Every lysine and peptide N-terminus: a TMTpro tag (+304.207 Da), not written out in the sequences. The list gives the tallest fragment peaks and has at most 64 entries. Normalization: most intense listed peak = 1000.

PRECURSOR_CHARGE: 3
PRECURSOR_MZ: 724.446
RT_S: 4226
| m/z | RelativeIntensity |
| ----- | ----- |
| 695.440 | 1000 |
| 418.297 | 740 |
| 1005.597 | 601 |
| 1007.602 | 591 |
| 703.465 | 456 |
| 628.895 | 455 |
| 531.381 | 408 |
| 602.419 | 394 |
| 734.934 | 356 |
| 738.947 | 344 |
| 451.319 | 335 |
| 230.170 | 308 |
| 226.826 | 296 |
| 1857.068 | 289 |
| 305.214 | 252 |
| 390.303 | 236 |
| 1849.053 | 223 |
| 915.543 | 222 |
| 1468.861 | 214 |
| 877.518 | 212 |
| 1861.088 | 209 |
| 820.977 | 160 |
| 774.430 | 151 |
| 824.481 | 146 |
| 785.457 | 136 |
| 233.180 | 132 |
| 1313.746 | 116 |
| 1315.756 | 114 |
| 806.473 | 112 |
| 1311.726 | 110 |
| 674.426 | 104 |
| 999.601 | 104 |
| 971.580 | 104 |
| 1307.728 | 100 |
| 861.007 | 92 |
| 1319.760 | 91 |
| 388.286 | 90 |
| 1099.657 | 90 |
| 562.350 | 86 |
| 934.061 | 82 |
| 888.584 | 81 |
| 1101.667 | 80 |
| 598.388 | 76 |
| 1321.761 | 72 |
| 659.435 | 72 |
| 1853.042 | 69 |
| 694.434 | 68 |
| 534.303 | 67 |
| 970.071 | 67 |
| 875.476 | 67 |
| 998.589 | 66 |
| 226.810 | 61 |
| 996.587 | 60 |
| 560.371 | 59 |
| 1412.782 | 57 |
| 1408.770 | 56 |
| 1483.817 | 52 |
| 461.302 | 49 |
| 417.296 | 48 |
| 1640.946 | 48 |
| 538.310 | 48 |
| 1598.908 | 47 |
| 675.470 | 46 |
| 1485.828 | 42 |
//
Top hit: LIATPDKEPFK, firm
Modifications: only the fixed ones; Calculated mass: 2170.3183 Da; Intensity explained: 58%; Bonds covered: 9 of 10; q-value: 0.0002; Protein match: Transcriptional regulator (Bd1163, Q6MNS4); Residues: 86-96
Peaks accounted for:
y3: 695.44
b1: 418.30
b4: 703.47
y5^2: 628.90
b2: 531.38
b3: 602.42
y7^2: 734.93
b8^2: 738.95
y1: 451.32
cleaved tag: 305.21
a1: 390.30
b6: 915.54
y7: 1468.86
y10^2: 877.52
y9^2: 820.98
internal PDKE: 774.43
y4: 824.48
y8^2: 785.46
y4-H2O: 806.47
b7^2: 674.43
b10^2: 861.01
internal KE: 562.35
y2: 598.39
y9: 1640.95
a4: 675.47

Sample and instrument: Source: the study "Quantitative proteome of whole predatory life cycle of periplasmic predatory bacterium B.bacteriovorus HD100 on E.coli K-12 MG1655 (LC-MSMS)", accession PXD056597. The sample derives from Bdellovibrio bacteriovorus HD100. Conditions of this sample: strain: HD100 and K-12 MG1655; material: cell pellet; genotype: wild type; medium: Ca/HEPES buffer. Digestion of the proteins employed trypsin. For these measurements the instrument was Orbitrap Fusion Lumos.